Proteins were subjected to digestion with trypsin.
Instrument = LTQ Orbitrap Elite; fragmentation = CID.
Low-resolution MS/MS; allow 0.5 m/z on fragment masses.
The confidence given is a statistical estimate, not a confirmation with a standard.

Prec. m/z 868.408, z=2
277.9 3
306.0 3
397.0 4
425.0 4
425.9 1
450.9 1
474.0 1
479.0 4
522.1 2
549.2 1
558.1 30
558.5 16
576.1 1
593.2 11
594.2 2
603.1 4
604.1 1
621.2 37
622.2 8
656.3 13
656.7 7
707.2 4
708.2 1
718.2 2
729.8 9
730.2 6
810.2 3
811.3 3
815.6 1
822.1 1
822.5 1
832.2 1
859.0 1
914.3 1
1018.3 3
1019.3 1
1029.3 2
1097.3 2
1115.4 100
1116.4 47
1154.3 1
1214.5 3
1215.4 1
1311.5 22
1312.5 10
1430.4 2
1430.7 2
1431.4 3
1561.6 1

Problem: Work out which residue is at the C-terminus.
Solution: Arginine, i.e. R.

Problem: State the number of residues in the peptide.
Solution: It contains 16 residues.

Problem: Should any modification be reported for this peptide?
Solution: Negative.

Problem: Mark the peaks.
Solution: b(3) 277.9, y(2) 306.0, a(4) 397.0, b(4) 425.0, b(4) isotope 425.9, b(5) 522.1, y(4) 549.2, y(10)^2 558.1, a(6) 593.2, b(6) 621.2, b(6) isotope 622.2, y(12)^2 656.3, y(6) 707.2, y(6) isotope 708.2, b(7) 718.2, y(13)^2 729.8, b(9) 914.3, y(9) 1018.3, y(9) isotope 1019.3, y(10) 1115.4, y(11) 1214.5, y(11) isotope 1215.4, y(12) 1311.5, y(12) isotope 1312.5, b(14) 1430.4, b(15) 1561.6

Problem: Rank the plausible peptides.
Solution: GGYFPVPPVDSAQDMR
Confidence: confident, 99%
Lower-ranked matches: n/a

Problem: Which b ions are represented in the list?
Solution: b3, b4, b5, b6, b7, b9, b14 and b15.